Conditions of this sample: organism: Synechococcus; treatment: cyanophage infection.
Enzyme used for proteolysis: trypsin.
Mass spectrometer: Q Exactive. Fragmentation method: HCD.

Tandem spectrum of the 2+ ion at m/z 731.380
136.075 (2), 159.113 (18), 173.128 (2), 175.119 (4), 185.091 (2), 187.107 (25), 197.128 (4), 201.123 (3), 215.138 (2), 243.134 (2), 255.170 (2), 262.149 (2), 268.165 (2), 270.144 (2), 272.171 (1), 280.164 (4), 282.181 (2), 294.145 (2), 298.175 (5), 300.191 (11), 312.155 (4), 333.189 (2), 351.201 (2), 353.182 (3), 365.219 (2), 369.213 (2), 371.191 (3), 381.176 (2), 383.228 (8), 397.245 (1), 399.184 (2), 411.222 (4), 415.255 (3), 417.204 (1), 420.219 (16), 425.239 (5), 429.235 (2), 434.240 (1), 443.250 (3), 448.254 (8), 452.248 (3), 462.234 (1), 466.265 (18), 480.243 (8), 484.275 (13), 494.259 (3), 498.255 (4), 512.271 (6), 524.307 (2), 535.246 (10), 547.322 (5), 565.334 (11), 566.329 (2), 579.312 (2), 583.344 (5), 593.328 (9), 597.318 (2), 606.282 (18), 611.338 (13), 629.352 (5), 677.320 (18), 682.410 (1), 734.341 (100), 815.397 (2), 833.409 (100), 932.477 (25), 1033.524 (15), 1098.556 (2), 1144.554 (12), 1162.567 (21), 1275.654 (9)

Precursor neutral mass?
Neutral mass = 2 × (m/z − 1.00728) = 1460.745 Da.

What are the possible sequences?
SVIT(+27.99)TVVGAADSASR
Confidence: fairly confident, 90%
Lower-ranked matches: none in contention

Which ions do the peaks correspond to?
{"y_1 +R": 175.119, "y_2 +S": 262.149, "y_3 +A": 333.189, "y_4 +S": 420.219, "y_5 +D": 535.246, "y_6 +A": 606.282, "y_7 +A": 677.320, "y_8 +G": 734.341, "y_9 +V": 833.409, "y_9++": 417.204, "y_10 +V": 932.477, "y_11 +T": 1033.524, "y_12 +T(+27.99)": 1162.567, "y_13 +I": 1275.654, "b_2 +SV": 187.107, "b_3 +I": 300.191, "b_4 +T(+27.99)": 429.235, "b_6 +TV": 629.352, "y_9-H2O": 815.397, "y_12-H2O": 1144.554, "b_3-H2O": 282.181, "b_4-H2O": 411.222, "b_5-H2O": 512.271, "b_6-H2O": 611.338, "a_2": 159.113, "int. TV-CO": 173.128, "int. TV": 201.123, "int. IT(+27.99)-CO": 215.138, "int. IT(+27.99)": 243.134, "int. VIT(+27.99)T": 443.250}

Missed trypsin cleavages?
No.

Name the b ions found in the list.
b2, b3, b4 and b6.

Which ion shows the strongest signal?
m/z 734.341 represents y_8, namely the last 8 residues (GAADSASR), charge 1+.